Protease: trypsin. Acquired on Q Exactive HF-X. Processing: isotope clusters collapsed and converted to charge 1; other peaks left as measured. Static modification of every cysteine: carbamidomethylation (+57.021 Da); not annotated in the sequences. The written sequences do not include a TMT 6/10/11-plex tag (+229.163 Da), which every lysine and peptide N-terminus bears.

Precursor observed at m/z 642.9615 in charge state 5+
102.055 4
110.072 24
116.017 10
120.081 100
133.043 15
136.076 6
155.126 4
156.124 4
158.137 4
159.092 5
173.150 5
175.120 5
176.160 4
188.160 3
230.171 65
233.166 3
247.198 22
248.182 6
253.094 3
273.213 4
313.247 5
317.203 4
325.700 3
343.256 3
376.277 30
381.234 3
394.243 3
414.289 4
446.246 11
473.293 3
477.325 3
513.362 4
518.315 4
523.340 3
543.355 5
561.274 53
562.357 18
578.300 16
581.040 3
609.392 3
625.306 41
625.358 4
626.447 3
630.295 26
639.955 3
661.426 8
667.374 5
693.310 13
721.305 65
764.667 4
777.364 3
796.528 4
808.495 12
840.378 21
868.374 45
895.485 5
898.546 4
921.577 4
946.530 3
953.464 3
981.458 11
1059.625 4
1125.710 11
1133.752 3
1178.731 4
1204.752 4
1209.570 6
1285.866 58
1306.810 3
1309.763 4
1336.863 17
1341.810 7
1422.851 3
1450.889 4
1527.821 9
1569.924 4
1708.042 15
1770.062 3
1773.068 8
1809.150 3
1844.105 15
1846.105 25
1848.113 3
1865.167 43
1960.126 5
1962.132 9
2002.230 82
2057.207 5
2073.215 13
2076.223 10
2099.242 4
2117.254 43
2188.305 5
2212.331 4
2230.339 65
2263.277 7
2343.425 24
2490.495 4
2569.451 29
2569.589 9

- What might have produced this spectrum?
  1. SEDCFILDHGKDGKIFVWK (0.99)

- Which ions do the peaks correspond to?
  102.055 -> imm. E; 110.072 -> imm. H; 120.081 -> imm. F; 133.043 -> imm. C(cam); 159.092 -> imm. W; 230.171 -> cleaved tag; 253.094 -> internal DH; 317.203 -> b1+; 376.277 -> y1+; 446.246 -> b2+; 473.293 -> internal KD; 561.274 -> b3+; 562.357 -> y2+; 661.426 -> y3+; 667.374 -> internal DHGK; 693.310 -> a4+; 721.305 -> b4+; 808.495 -> y4+; 840.378 -> a5+; 868.374 -> b5+; 921.577 -> y5+; 953.464 -> a6+; 981.458 -> b6+; 1209.570 -> b8+; 1450.889 -> y8+; 1865.167 -> y10+; 2002.230 -> y11+; 2099.242 -> y12-H2O+; 2117.254 -> y12+; 2212.331 -> y13-H2O+; 2230.339 -> y13+; 2343.425 -> y14+; 2490.495 -> y15+

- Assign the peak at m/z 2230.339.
  m/z 2230.339: y13+, the last 13 residues (LDHGKDGKIFVWK), charge 1+.

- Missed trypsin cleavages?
  2, located after K11 and K14.